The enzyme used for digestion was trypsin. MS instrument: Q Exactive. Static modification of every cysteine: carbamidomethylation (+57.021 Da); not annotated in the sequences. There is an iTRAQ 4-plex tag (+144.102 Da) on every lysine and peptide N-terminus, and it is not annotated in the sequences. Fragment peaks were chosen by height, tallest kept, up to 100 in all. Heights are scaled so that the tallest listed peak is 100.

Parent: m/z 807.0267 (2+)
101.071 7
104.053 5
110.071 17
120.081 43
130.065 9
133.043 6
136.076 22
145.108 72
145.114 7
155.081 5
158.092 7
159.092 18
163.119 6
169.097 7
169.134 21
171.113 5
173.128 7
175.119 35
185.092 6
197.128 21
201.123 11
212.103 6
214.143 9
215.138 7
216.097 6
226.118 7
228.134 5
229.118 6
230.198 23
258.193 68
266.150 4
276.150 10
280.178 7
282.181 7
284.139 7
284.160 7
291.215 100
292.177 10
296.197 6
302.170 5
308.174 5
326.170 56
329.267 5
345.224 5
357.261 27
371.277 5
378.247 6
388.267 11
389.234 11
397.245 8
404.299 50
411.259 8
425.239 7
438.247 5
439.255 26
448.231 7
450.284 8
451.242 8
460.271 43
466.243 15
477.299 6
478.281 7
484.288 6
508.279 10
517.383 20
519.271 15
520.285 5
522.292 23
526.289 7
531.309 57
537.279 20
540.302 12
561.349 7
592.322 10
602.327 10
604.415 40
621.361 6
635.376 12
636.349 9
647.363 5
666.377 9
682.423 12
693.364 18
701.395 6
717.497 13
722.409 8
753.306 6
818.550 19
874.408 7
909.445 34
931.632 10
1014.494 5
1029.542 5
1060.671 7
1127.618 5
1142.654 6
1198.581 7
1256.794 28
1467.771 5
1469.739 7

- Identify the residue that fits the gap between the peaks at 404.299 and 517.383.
  They sit 113.084 apart, and that matches leucine or isoleucine (L/I) (residue mass 113.084).

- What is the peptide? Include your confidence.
  IVPVEITISLLK
Assignment confidence: near certain, 99%
Other possibilities: n/a

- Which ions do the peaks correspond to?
  291.215 (y1); 145.108 (whole tag); 258.193 (b1); 326.170 (int. PVE); 404.299 (y2); 604.415 (y4); 1256.794 (y10); 357.261 (b2); 439.255 (int. PVEI); 230.198 (a1); 517.383 (y3); 818.550 (y6); 717.497 (y5); 540.302 (int. PVEIT); 682.423 (b5); 931.632 (y7); 1060.671 (y8); 425.239 (int. VPVE); 284.160 (int. TIS-H2O); 296.197 (int. VPV); 302.170 (int. TIS); 329.267 (a2)

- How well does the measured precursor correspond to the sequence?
  We calculate m/z 807.0282, so the error is -1.9 ppm.

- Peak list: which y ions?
  y1, y2, y3, y4, y5, y6, y7, y8 and y10.